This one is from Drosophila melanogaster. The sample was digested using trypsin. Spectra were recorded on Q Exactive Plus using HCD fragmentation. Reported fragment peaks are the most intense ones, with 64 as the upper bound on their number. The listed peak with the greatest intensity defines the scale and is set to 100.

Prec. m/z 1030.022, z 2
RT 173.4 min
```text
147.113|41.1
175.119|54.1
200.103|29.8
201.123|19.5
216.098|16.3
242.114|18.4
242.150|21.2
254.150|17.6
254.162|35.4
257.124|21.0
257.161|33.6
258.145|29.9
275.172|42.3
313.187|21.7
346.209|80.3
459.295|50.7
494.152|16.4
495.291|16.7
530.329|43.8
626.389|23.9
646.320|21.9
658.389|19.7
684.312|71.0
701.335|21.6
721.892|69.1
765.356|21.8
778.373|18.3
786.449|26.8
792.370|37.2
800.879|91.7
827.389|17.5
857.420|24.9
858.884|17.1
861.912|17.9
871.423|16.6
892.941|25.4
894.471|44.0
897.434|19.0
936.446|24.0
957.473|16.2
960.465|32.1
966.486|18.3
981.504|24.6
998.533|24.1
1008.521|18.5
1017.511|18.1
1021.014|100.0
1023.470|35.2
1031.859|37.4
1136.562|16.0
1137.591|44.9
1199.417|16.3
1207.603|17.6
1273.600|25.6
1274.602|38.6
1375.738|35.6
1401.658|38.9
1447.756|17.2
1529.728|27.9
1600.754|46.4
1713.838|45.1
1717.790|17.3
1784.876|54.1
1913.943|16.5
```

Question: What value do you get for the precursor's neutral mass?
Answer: That works out to 2058.029 Da: (m/z − 1.00728) × 2.

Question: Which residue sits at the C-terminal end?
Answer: Lysine [K].

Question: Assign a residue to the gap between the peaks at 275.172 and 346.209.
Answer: The spacing of 71.037 matches alanine (A), whose residue mass is 71.037.

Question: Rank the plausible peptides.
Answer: RPWEDYLNQAQQALAQK
Reliability: 99%

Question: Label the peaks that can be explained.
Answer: 147.113 y_1; 200.103 int. QA; 254.162 b_2; 257.124 int. QQ; 257.161 y_2-H2O; 258.145 y_2-NH3; 275.172 y_2; 313.187 int. QAL; 346.209 y_3; 459.295 y_4; 530.329 y_5; 658.389 y_6; 684.312 b_5; 701.335 b_11^2; 765.356 b_12^2; 786.449 y_7; 792.370 b_13-NH3^2; 800.879 b_13^2; 857.420 b_14^2; 892.941 b_15^2; 960.465 b_7; 1021.014 p-H2O^2; 1273.600 b_10; 1274.602 b_10 isotope; 1375.738 y_12; 1401.658 b_11; 1529.728 b_12; 1600.754 b_13; 1713.838 b_14; 1784.876 b_15

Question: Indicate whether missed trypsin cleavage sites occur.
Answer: Count: 0.

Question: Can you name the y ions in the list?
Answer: y1, y2, y3, y4, y5, y6, y7 and y12.